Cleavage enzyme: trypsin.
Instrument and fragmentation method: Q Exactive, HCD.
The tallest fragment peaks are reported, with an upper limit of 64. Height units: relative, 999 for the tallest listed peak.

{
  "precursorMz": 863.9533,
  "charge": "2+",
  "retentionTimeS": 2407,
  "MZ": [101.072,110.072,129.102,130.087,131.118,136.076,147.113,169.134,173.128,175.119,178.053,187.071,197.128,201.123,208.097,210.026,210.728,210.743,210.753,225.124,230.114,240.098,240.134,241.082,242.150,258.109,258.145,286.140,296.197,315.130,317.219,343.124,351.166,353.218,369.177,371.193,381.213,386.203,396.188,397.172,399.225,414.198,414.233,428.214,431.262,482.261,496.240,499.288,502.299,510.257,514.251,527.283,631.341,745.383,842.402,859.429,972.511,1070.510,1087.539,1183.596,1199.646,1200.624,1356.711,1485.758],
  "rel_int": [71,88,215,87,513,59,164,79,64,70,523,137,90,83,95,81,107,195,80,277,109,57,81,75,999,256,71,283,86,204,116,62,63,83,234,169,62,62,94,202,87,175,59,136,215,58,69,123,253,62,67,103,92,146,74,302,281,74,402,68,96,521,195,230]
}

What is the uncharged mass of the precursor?
Mass (neutral) 1725.892 Da, computed as (m/z − 1.00728) × 2.

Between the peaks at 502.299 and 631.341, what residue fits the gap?
The spacing of 129.042 matches glutamate (E), whose residue mass is 129.043.

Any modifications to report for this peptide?
No, there is none to report.

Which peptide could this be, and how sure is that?
IQEGVLDINNEANGIK, 99%

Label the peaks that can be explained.
147.113 (y1), 317.219 (y3), 431.262 (y4), 502.299 (y5), 631.341 (y6), 745.383 (y7), 859.429 (y8), 972.511 (y9), 1087.539 (y10), 1200.624 (y11), 1356.711 (y13), 1485.758 (y14), 242.150 (b2), 371.193 (b3), 428.214 (b4), 527.283 (b5), 129.102 (y1-H2O), 130.087 (y1-NH3), 414.233 (y4-NH3), 842.402 (y8-NH3), 1070.510 (y10-NH3), 1183.596 (y11-NH3), 225.124 (b2-NH3), 510.257 (b5-NH3), 499.288 (a5), 187.071 (internal EG), 230.114 (internal QE-CO), 240.098 (internal QE-H2O), 258.109 (internal QE), 286.140 (internal EGV), 315.130 (internal QEG), 399.225 (internal EGVL), 414.198 (internal QEGV), 101.072 (Q immonium)